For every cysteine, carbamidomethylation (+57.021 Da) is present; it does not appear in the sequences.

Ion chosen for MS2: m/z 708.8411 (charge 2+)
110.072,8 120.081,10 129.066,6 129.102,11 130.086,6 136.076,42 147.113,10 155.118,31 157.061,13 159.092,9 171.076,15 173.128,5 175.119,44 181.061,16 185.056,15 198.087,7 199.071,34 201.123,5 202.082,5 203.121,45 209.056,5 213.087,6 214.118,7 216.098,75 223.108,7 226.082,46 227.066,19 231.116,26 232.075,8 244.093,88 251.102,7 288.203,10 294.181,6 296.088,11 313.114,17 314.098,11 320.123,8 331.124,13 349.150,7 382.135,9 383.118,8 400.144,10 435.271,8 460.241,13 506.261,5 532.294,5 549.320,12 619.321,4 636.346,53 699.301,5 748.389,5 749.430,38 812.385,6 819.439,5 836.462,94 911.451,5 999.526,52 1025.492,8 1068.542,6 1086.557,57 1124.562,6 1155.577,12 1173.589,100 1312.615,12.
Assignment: NESSYSLSNFLR, 99%
Modifications: none; Bonds covered: 10 of 11; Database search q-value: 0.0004; Observed mass: 1415.668 Da; Order not fixed by the main ion series: N1-E2
What each peak is: [(120.08, "imm(F)"), (136.08, "imm(Y)"), (173.13, "SL-CO internal"), (175.12, "y1"), (201.12, "SL internal"), (202.08, "SN internal"), (216.10, "a2"), (223.11, "SY-CO internal"), (226.08, "b2-H2O"), (227.07, "b2-NH3"), (244.09, "b2"), (251.10, "SY internal"), (288.20, "y2"), (313.11, "b3-H2O"), (314.10, "b3-NH3"), (331.12, "b3"), (349.15, "SNF internal"), (400.14, "b4-H2O"), (435.27, "y3"), (549.32, "y4"), (619.32, "y5-NH3"), (636.35, "y5"), (749.43, "y6"), (819.44, "y7-NH3"), (836.46, "y7"), (999.53, "y8"), (1068.54, "y9-H2O"), (1086.56, "y9"), (1155.58, "y10-H2O"), (1173.59, "y10")]

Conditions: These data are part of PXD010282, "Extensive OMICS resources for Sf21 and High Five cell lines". Organisms in this study: Spodoptera frugiperda and Trichoplusia ni. Experimental condition: strain: Sf21; material: cells; extract: tryptic peptides, high pH reversed-phase prefractionated; method: MaxQuant Andromeda peak list, HCD FTMS. The proteins underwent trypsin digestion. Where isotope peaks gave a fragment's charge, it was converted to its singly charged m/z.